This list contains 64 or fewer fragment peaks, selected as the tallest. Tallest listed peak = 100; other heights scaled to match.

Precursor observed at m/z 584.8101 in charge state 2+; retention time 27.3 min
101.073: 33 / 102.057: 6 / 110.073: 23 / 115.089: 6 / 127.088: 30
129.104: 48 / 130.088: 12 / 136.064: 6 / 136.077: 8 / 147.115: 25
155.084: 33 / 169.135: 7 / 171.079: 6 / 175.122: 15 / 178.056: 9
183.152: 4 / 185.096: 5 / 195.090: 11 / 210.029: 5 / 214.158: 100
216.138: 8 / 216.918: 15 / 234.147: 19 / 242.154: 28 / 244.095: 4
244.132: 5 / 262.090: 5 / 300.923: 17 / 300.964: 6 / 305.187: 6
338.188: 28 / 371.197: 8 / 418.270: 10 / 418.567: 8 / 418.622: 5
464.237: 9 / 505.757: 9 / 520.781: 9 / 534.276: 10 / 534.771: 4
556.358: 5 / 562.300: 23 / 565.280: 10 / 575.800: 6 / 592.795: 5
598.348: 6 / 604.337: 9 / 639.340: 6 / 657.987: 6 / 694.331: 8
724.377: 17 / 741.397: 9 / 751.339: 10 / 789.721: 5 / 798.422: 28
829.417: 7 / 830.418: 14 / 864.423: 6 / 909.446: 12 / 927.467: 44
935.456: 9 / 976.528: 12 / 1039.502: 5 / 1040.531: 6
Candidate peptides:
* (cam)-ALEGHADLASK [0.80]
Neutral mass: 1167.606 Da
Identified fragments: y1+ = 147.115, y2+ = 234.147, y3+ = 305.187, y4+ = 418.270, y6+ = 604.337, y7+ = 741.397, y8+ = 798.422, y9+ = 927.467, y9++ = 464.237, y10++ = 520.781, b2+ = 242.154, b3+ = 371.197, b5+ = 565.280, b7+ = 751.339, b8+ = 864.423, b9+ = 935.456, y1-H2O+ = 129.104, y1-NH3+ = 130.088, y2-H2O+ = 216.138, y7-NH3+ = 724.377, y9-H2O+ = 909.446, a1+ = 101.073, a2+ = 214.158, prec-H2O++ = 575.800, int(GH) = 195.090, imm E = 102.057, imm H = 110.073

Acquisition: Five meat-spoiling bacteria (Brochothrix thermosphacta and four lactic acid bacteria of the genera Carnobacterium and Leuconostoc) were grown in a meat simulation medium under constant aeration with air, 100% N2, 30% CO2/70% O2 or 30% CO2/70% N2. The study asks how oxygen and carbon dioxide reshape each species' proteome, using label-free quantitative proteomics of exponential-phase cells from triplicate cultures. Enzyme used for proteolysis: trypsin. MS2 spectra: HCD, acquired on Q Exactive HF-X.